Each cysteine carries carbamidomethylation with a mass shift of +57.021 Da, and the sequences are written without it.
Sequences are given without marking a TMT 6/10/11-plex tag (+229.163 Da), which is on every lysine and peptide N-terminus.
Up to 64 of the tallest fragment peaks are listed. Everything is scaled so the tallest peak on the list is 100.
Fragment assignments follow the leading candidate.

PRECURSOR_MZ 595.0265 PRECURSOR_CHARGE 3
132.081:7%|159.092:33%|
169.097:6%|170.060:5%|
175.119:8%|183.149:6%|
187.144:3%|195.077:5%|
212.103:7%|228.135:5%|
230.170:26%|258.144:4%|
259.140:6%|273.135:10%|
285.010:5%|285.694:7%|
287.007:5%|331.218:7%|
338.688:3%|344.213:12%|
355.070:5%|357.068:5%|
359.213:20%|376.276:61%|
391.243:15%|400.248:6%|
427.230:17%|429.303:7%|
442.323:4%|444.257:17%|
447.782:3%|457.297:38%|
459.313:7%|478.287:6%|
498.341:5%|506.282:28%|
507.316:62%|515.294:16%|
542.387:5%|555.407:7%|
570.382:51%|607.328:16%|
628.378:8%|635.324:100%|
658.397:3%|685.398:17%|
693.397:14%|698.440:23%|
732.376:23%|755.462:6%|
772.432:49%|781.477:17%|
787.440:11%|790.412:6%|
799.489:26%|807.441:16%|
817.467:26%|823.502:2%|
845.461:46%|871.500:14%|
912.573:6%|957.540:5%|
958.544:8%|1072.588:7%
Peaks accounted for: {"175.119": "y1", "230.170": "cleaved tag", "258.144": "int SGI", "259.140": "y2-NH3", "344.213": "b1", "427.230": "y4-NH3", "429.303": "a2", "444.257": "y4", "457.297": "b2", "515.294": "y5", "542.387": "a3", "570.382": "b3", "628.378": "y6", "685.398": "y7", "698.440": "b4", "772.432": "y8", "781.477": "b5-H2O", "799.489": "b5", "871.500": "y9", "912.573": "b6"}
First choice: NLIQTLVSGIAPATR
Match probability: 99%
PTMs: only the fixed ones
Explained intensity: 37%
Cleavages seen: 12 of 14
Source protein: Chromosome transmission fidelity protein 18 homolog (CHTF18, Q8WVB6)
Position in protein: 735-749
Neutral mass: 1782.058 Da
Residues the ladder does not order: P12-T14
Probable second peptide in the scan: EFEPLLNWM[Oxidation]K [z=3] - y1 376.276, b2 506.282, b3 635.324, b4 732.376, b5 845.461, b6 958.544, b7 1072.588

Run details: Sample species: Homo sapiens. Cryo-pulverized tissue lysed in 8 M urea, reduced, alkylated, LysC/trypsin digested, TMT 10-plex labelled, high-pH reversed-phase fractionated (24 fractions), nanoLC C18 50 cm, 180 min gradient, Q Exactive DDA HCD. Recorded for this sample: material: lung tissue; clinical group: never-smoker lung adenocarcinoma without EGFR or ALK alteration; extract: tryptic peptides, high-pH reversed-phase fraction, global proteome; fraction: 14. The digestion used trypsin. MS instrument: Q Exactive | fragmentation: HCD.